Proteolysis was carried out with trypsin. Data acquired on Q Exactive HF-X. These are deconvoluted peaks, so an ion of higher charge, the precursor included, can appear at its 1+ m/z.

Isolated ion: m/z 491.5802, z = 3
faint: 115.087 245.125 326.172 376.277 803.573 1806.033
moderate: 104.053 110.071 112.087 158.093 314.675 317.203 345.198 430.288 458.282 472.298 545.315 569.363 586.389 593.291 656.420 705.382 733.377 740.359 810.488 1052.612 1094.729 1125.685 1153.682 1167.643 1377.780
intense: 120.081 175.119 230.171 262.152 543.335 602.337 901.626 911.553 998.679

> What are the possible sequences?
(+229.16)-DLSGMFTTESR (99%)

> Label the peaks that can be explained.
immonium F 120.081 | b4 602.337 | cleaved tag 230.171 | y1 175.119 | y2 262.152 | immonium M 104.053 | b1 345.198 | y5 593.291 | b5 733.377 | b3 545.315 | a5 705.382 | a2 430.288 | b2 458.282 | y6 740.359 | immonium R-NH3 112.087 | y1-NH3 158.093 | a1 317.203 | y2-NH3 245.125